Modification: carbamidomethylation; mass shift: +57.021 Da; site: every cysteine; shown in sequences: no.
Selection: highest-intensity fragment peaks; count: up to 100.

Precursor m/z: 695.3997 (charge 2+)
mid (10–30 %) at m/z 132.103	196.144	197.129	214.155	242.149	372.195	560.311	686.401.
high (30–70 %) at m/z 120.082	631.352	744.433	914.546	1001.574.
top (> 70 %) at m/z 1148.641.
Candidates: {"QLFSGLLASIAGGR": "highly likely, 90%"}
Modifications: none
Molecular formula: C62H104N18O18
Theoretical neutral mass: 1388.7776 Da
Error: +5.2 ppm
Matched intensity: 86%
Bonds covered: 6 of 13
Protein match: tRNA(Ile)-lysidine synthase (tilS, Q57BI8)
Location: 266-279
Precursor neutral mass: 1388.785 Da
Peaks accounted for:
560.311  y6
631.352  y7
744.433  y8
914.546  y10
1001.574  y11
1148.641  y12
242.149  b2
372.195  b3-NH3
214.155  a2
120.082  imm F

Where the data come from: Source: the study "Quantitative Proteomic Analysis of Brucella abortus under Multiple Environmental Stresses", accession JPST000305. Taxon: Brucella abortus. Sample details: strain: 104-M; material: cells. The protease here was trypsin. Note that the instrument was Q Exactive.